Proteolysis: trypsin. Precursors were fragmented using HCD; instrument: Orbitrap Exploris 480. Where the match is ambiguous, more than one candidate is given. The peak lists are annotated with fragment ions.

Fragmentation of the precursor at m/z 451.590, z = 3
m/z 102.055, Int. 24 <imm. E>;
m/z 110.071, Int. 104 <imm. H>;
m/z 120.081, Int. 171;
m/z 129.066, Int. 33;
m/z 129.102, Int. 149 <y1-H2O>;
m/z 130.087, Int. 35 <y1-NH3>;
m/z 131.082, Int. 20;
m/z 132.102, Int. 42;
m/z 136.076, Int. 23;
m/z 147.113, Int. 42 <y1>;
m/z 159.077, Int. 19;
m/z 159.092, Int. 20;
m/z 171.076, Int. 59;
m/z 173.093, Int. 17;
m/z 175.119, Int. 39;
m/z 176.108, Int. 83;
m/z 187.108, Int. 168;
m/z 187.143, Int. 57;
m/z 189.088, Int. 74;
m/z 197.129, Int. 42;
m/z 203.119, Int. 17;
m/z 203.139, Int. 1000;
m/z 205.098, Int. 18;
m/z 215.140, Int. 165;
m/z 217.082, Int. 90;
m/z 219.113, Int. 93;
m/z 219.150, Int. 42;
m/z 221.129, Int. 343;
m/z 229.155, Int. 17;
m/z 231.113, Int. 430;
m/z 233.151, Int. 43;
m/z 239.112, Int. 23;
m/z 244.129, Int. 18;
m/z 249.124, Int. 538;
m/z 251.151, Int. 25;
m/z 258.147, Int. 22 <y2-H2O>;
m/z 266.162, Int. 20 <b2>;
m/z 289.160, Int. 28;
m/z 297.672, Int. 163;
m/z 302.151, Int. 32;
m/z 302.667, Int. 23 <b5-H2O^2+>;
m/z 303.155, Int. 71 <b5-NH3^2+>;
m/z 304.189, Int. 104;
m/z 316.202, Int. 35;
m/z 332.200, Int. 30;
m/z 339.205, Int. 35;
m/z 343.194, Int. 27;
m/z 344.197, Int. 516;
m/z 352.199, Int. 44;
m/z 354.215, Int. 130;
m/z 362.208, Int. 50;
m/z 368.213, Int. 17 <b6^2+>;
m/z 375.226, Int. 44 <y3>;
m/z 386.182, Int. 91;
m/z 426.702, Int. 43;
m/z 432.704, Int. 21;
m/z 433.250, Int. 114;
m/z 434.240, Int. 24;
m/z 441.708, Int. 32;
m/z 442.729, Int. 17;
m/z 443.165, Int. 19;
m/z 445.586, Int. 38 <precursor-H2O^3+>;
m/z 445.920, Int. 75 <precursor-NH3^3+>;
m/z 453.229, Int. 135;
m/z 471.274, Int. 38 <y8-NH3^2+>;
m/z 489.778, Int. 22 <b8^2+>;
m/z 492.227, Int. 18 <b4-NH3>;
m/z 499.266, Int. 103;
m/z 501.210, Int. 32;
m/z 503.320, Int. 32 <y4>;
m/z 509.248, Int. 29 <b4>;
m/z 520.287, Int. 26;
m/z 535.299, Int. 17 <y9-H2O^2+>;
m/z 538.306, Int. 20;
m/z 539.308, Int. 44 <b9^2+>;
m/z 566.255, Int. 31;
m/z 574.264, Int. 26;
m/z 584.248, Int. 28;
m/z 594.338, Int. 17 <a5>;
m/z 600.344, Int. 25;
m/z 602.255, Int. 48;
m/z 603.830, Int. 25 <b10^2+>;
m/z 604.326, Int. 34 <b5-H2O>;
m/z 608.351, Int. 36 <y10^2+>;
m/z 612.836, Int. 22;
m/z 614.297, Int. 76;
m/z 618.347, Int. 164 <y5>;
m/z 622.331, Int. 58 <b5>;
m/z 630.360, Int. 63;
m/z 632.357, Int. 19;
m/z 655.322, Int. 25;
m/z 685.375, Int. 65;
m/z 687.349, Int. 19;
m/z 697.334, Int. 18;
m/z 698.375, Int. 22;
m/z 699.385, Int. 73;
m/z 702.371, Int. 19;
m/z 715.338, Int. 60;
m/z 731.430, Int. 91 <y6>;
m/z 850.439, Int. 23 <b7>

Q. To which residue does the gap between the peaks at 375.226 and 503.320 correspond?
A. The peaks are 128.094 apart, matching lysine (K) with residue mass 128.095.

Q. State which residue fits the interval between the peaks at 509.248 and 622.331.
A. Delta = 113.083; match: leucine or isoleucine (L/I) (residue mass 113.084).

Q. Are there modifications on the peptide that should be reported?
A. No, there is none to report.

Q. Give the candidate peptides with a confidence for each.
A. HKENLLDKVEK 0.99

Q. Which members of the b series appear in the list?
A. b2, b4, b5, b6, b7, b8, b9 and b10.

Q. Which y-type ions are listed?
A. y1, y3, y4, y5, y6 and y10.

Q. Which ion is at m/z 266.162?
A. m/z 266.162 is identified as b2, representing the first 2 residues (HK), charge 1+.